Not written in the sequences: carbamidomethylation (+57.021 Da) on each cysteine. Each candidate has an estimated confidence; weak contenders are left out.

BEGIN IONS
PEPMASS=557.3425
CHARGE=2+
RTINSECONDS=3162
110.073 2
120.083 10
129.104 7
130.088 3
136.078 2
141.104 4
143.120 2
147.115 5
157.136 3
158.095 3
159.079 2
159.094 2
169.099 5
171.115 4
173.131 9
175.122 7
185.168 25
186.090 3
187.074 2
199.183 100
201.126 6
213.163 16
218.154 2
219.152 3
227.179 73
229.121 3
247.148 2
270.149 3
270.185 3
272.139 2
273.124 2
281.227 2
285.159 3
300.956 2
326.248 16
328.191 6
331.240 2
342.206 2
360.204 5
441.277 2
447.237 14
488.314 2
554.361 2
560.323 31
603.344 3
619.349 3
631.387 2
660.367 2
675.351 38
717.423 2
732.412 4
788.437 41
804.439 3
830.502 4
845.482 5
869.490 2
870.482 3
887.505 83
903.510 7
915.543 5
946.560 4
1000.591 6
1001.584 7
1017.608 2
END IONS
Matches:
#1 IIVLDLSANR | very strong, 99%
Mods: none; Formula: C49H88N14O15; Calculated monoisotopic mass: 1112.6554 Da; Precursor mass error: +13.5 ppm; Bonds covered: 8 of 9; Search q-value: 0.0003; Source protein: Butanediol dehydrogenase (bdhA, A0A1D2L4Z9); Taxon: Brochothrix thermosphacta; Neutral mass: 1112.670 Da
Identified fragments:
199.18 → a2
887.51 → y8
227.18 → b2
788.44 → y7
675.35 → y6
560.32 → y5
185.17 → IV-CO internal
213.16 → IV internal
326.25 → b3
447.24 → y4
173.13 → LS-CO internal
175.12 → y1
1000.59 → y9
201.13 → LS internal
328.19 → VLD internal
360.20 → y3
186.09 → AN internal
229.12 → LD internal
158.10 → y1-NH3
870.48 → y8-NH3
273.12 → SAN internal
554.36 → b5
441.28 → IVLD internal
342.21 → LDL internal
272.14 → y2-NH3
869.49 → y8-H2O
159.08 → SA internal

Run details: Conditions of this sample: material: bacterial cells; medium: meat simulation medium; time: exponential growth phase. Proteolysis: trypsin. These are HCD spectra acquired on Q Exactive HF-X.